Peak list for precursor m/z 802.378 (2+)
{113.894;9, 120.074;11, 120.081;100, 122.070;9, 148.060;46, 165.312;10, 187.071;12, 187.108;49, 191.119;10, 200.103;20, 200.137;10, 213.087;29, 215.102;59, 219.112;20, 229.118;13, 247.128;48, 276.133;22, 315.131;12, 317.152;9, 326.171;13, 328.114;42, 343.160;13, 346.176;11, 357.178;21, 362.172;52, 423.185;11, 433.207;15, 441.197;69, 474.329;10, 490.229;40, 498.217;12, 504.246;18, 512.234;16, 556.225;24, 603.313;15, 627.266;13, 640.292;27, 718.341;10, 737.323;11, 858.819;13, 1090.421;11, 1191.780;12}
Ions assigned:
F immonium: 120.081
y1: 148.060
DA internal: 187.071
a2: 187.108
FA-CO internal: 191.119
AQ internal: 200.103
DP internal: 213.087
b2: 215.102
FA internal: 219.112
y2-H2O: 229.118
y2: 247.128
FAG internal: 276.133
DAQ internal: 315.131
IDP internal: 326.171
DPD internal: 328.114
y3-H2O: 357.178
b3: 362.172
b4: 433.207
IDPD internal: 441.197
b5: 490.229
PDLDA internal: 512.234
b6: 603.313
PDLDAQ internal: 640.292
b7: 718.341
Rank 1: DVFAGIDPDLDAQVE (prob. 0.99)
Modifications: none
Calculated mass: 1602.7413 Da
Share of listed intensity explained: 78%
Cleavages seen: 8 of 14
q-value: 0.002
Species: Arabidopsis thaliana
Cleavage: one end was not made by the enzyme
Order taken from the database: D1-V2, P8-Q13

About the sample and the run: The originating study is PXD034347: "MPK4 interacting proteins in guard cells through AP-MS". Taxon: Arabidopsis thaliana. Experimental condition: treatment: bait: anti-FLAG immunoprecipitation; extract: anti-FLAG immunoprecipitate. The digesting enzyme was trypsin. Fragmentation was carried out by HCD, with Q Exactive as the instrument.